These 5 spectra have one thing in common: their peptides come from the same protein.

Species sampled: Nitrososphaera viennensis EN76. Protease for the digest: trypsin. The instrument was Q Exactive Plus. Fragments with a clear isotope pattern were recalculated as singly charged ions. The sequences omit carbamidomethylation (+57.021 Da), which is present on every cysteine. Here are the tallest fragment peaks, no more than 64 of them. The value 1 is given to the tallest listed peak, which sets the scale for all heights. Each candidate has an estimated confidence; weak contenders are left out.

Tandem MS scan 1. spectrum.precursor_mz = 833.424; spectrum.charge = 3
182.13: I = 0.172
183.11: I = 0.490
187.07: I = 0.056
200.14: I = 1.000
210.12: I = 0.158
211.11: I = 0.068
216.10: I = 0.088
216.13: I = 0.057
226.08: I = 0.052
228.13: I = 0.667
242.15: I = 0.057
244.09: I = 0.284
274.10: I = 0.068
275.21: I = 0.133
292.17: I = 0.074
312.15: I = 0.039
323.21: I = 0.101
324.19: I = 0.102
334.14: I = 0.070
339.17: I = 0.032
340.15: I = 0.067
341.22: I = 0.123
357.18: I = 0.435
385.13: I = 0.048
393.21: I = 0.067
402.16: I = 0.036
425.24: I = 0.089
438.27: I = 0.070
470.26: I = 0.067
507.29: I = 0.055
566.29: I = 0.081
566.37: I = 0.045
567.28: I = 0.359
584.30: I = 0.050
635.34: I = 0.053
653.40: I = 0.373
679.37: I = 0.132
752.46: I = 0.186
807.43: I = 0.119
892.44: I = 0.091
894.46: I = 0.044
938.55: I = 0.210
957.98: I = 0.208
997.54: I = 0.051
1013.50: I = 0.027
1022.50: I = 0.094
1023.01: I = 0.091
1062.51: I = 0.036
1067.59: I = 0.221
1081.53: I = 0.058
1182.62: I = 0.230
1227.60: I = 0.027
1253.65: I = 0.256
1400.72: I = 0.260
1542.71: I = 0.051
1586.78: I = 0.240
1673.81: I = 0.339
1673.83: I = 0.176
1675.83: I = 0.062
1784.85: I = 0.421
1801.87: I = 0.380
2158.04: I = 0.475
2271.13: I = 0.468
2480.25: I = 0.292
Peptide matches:
#1 QVLNEIQSGEFADEWVSKYKK (prob. 0.99)
Fragment ions:
275.21	y2
438.27	y3
566.37	y4
653.40	y5
752.46	y6
938.55	y7
1067.59	y8
1182.62	y9
1253.65	y10
1400.72	y11
1586.78	y13
1673.81	y14
1801.87	y15
957.98	y16++
1022.50	y17++
2158.04	y18
2271.13	y19
228.13	b2
341.22	b3
584.30	b5
1784.85	y15-NH3
892.44	y15-H2O++
1013.50	y17-H2O++
210.12	b2-H2O
211.11	b2-NH3
323.21	b3-H2O
324.19	b3-NH3
566.29	b5-H2O
567.28	b5-NH3
679.37	b6-H2O
807.43	b7-H2O
1227.60	b11-H2O
1542.71	b14-H2O
200.14	a2
187.07	internal-GE
216.10	internal-QS
216.13	internal-SK
226.08	internal-NE-H2O
242.15	internal-IQ
244.09	internal-NE
274.10	internal-SGE
292.17	internal-KY
334.14	internal-GEF
339.17	internal-LNE-H2O
357.18	internal-LNE
402.16	internal-QSGE
470.26	internal-LNEI
507.29	internal-SKYK

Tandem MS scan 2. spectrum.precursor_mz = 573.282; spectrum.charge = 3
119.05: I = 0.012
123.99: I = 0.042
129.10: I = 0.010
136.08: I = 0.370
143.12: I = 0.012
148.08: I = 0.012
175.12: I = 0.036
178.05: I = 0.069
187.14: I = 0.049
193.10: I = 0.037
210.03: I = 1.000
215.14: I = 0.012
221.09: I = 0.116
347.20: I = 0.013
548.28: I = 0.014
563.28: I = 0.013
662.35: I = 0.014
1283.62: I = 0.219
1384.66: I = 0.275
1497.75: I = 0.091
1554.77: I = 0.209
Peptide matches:
#1 YGLTGMYNRVSETAR (prob. 0.99)
Fragment ions:
175.12	y1
347.20	y3
563.28	y5
662.35	y6
548.28	y9++
1283.62	y11
1384.66	y12
1497.75	y13
1554.77	y14
221.09	b2
193.10	a2
187.14	internal-LT-CO
215.14	internal-LT
136.08	immonium Y

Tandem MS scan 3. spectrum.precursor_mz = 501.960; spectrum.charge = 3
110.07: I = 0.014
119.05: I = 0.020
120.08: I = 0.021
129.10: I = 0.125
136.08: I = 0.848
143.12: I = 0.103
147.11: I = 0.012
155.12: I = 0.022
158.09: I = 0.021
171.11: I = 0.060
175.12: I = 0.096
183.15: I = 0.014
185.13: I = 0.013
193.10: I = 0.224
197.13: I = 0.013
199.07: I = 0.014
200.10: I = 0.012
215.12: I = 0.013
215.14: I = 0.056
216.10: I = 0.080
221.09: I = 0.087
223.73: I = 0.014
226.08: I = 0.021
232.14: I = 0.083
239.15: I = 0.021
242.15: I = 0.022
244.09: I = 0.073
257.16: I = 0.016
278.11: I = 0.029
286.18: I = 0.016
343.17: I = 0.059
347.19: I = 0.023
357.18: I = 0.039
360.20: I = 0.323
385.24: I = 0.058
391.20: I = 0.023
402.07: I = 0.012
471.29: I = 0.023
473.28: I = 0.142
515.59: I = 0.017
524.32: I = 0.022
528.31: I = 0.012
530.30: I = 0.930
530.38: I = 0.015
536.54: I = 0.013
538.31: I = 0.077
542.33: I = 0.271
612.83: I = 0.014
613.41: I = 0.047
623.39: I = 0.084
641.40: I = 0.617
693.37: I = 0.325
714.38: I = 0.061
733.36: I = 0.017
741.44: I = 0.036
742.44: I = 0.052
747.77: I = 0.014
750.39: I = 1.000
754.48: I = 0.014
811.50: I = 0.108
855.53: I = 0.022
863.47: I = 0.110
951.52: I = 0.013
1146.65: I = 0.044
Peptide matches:
#1 KQTIAVIGYGIQGR (prob. 0.99)
Fragment ions:
175.12	y1
232.14	y2
360.20	y3
473.28	y4
530.30	y5
693.37	y6
347.19	y6++
750.39	y7
863.47	y8
257.16	b2
471.29	b4
542.33	b5
641.40	b6
754.48	b7
811.50	b8
158.09	y1-NH3
343.17	y3-NH3
733.36	y7-NH3
239.15	b2-H2O
524.32	b5-H2O
623.39	b6-H2O
613.41	a6
143.12	internal-AV-CO
171.11	internal-AV
185.13	internal-IA
193.10	internal-GY-CO
197.13	internal-TI-H2O
215.14	internal-TI
221.09	internal-GY
242.15	internal-IQ
278.11	internal-GYG
286.18	internal-TIA
385.24	internal-TIAV
391.20	internal-IGYG
136.08	immonium Y

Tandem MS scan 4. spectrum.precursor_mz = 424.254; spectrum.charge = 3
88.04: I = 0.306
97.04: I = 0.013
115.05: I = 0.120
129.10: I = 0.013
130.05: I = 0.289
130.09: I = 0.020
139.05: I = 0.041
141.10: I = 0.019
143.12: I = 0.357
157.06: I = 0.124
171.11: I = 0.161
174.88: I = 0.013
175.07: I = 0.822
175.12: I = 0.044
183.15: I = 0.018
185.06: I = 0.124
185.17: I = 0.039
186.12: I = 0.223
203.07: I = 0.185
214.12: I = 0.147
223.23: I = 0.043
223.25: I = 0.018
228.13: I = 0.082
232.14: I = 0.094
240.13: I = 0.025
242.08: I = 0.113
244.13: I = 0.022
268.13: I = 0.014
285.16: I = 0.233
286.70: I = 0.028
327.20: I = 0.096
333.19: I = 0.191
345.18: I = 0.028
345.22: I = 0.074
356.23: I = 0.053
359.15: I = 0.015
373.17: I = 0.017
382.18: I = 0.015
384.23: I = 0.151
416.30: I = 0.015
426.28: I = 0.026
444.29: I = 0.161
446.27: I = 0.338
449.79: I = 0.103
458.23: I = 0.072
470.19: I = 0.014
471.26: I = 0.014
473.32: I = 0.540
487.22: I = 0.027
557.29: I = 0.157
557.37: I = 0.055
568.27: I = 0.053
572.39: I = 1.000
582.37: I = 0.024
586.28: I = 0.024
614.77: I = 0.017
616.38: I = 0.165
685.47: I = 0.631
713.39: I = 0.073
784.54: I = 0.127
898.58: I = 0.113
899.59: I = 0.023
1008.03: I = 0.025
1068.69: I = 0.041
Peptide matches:
#1 DSGLNVIVGLRK (prob. 0.99)
Fragment ions:
416.30	y3
473.32	y4
572.39	y5
286.70	y5++
685.47	y6
784.54	y7
898.58	y8
449.79	y8++
1068.69	y10
203.07	b2
373.17	b4
487.22	b5
586.28	b6
129.10	y1-H2O
130.09	y1-NH3
185.06	b2-H2O
242.08	b3-H2O
470.19	b5-NH3
568.27	b6-H2O
88.04	a1
175.07	a2
143.12	internal-GL-CO
171.11	internal-GL
186.12	internal-NV-CO
214.12	internal-NV
228.13	internal-LN
285.16	internal-GLN
327.20	internal-LNV
384.23	internal-GLNV

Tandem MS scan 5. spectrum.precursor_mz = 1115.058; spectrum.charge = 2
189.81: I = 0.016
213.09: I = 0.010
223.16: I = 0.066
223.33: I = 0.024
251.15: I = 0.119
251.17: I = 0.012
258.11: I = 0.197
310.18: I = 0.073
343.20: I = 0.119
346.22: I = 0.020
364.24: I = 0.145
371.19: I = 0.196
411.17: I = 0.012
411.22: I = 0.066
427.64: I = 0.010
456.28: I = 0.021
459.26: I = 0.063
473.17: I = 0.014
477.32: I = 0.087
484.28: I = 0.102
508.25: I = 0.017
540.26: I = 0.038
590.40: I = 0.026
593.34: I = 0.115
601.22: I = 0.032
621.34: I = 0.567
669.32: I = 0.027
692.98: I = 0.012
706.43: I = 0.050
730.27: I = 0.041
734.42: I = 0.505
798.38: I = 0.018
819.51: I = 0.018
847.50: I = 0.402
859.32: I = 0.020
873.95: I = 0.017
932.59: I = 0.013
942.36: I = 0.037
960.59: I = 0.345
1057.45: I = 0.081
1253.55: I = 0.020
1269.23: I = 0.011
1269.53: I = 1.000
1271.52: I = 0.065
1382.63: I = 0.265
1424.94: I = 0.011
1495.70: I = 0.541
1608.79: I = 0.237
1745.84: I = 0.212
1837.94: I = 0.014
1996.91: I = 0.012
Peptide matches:
#1 AADIIHILIPDMEQEETYK (prob. 0.99)
Fragment ions:
310.18	y2
411.22	y3
540.26	y4
669.32	y5
1057.45	y8
1269.53	y10
1382.63	y11
1495.70	y12
1608.79	y13
1745.84	y14
258.11	b3
371.19	b4
484.28	b5
621.34	b6
734.42	b7
847.50	b8
960.59	b9
343.20	a4
456.28	a5
593.34	a6
706.43	a7
819.51	a8
932.59	a9
213.09	internal-PD
223.16	internal-IH-CO
251.15	internal-IH
364.24	internal-IIH
477.32	internal-IIHI
730.27	internal-PDMEQE

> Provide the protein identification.
Ketol-acid reductoisomerase (NADP(+)) (ilvC, A0A060HPS6).

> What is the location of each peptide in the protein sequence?
KQTIAVIGYGIQGR (18-31), DSGLNVIVGLRK (39-50), AADIIHILIPDMEQEETYK (74-92), YGLTGMYNRVSETAR (243-257), QVLNEIQSGEFADEWVSKYKK (278-298).

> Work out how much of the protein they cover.
Residue count: 81 covered of 333 total (24%).